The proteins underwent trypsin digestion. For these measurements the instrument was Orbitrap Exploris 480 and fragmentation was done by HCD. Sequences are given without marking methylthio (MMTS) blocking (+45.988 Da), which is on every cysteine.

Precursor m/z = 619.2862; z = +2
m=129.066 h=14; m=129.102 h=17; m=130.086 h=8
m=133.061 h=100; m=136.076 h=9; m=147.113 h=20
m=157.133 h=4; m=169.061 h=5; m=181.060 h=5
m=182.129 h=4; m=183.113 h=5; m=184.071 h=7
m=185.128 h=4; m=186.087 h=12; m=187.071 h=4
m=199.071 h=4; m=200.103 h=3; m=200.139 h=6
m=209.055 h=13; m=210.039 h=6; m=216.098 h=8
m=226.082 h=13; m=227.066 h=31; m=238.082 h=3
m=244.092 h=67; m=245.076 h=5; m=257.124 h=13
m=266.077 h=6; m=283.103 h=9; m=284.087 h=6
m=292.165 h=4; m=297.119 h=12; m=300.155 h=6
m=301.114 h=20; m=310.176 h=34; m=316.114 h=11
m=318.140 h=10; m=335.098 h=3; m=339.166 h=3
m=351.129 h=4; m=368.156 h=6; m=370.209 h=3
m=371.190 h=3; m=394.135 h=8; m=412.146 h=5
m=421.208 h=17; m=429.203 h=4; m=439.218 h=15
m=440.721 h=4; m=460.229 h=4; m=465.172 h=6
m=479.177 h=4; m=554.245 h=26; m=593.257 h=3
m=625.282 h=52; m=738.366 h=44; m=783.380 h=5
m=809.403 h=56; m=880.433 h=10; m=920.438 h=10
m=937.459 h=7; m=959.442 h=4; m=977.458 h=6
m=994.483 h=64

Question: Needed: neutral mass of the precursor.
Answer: A neutral mass of 1236.558 Da follows from (m/z − 1.00728) × 2.

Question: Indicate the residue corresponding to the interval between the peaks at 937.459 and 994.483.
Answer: With a residue mass of 57.021, glycine (G) matches the gap of 57.024.

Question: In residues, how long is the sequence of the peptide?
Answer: Residue count: 11.

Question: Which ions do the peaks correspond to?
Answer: 129.102 = y1-H2O; 130.086 = y1-NH3; 136.076 = Imm-Y; 147.113 = y1; 157.133 = internal AL-CO; 185.128 = internal AL; 186.087 = internal QG; 187.071 = internal AD; 200.103 = internal QA; 216.098 = a2; 226.082 = b2-H2O; 227.066 = b2-NH3; 244.092 = b2; 245.076 = internal DE; 257.124 = internal GQA; 283.103 = b3-H2O; 284.087 = b3-NH3; 292.165 = y2-H2O; 300.155 = internal LAD; 301.114 = b3; 310.176 = y2; 316.114 = internal ADE; 370.209 = internal GQAL; 371.190 = internal ALAD; 412.146 = b4-NH3; 421.208 = y3-H2O; 439.218 = y3; 460.229 = y8-H2O²⁺; 479.177 = internal ADEY; 554.245 = y4; 625.282 = y5; 738.366 = y6; 809.403 = y7; 920.438 = y8-NH3; 937.459 = y8; 977.458 = y9-NH3; 994.483 = y9

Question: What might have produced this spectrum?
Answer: DQGQALADEYK
How sure: firm, 99%

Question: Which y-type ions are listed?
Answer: y1, y2, y3, y4, y5, y6, y7, y8 and y9.

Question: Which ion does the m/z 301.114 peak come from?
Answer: m/z 301.114 = b3; the first 3 residues (DQG), charge 1+.

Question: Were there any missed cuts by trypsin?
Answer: The peptide contains none.

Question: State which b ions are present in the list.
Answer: b2 and b3.